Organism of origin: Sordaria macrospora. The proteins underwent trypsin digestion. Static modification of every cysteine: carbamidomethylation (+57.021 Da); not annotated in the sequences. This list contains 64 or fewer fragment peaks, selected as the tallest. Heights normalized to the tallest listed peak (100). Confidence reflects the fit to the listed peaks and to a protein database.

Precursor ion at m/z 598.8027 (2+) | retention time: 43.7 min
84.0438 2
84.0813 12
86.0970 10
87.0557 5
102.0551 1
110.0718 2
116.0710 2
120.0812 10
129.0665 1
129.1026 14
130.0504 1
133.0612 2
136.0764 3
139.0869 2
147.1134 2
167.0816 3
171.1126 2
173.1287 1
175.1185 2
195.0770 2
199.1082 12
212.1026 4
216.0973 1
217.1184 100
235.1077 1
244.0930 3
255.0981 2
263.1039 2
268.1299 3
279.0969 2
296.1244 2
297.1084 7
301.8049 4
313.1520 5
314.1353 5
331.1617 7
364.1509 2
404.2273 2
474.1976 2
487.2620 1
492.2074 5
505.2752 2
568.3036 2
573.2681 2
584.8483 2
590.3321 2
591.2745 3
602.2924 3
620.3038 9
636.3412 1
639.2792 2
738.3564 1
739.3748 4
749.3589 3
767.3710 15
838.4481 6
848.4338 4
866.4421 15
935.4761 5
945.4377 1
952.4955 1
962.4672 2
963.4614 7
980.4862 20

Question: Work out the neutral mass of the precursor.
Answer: Computed: 1195.591 Da. Method: (m/z − 1.00728) × 2.

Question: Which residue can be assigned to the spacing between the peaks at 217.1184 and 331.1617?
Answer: Spacing 114.0433 -> asparagine (N), residue mass 114.0429.

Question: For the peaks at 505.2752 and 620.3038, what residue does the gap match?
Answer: The gap comes to 115.0286. The residue that fits is aspartate (D), residue mass 115.0269.

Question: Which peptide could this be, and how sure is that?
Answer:
  KFGATDFVNPT (99%)

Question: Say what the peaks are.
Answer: 217.1184 [y2], 980.4862 [b9], 767.3710 [b7], 866.4421 [b8], 84.0813 [imm(K-NH3)], 199.1082 [y2-H2O], 120.0812 [imm(F)], 620.3038 [b6], 331.1617 [y3], 963.4614 [b9-NH3], 838.4481 [a8], 313.1520 [y3-H2O], 314.1353 [y3-NH3], 87.0557 [imm(N)], 848.4338 [b8-H2O], 739.3748 [a7], 212.1026 [internal NP], 602.2924 [b6-H2O], 749.3589 [b7-H2O], 505.2752 [b5], 962.4672 [b9-H2O], 364.1509 [internal TDF], 404.2273 [b4], 263.1039 [internal DF], 129.0665 [internal GA], 102.0551 [y1-H2O], 487.2620 [b5-H2O], 952.4955 [a9], 235.1077 [internal DF-CO]

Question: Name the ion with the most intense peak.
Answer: m/z 217.1184, ion y2, the last 2 residues (PT), charge 1+.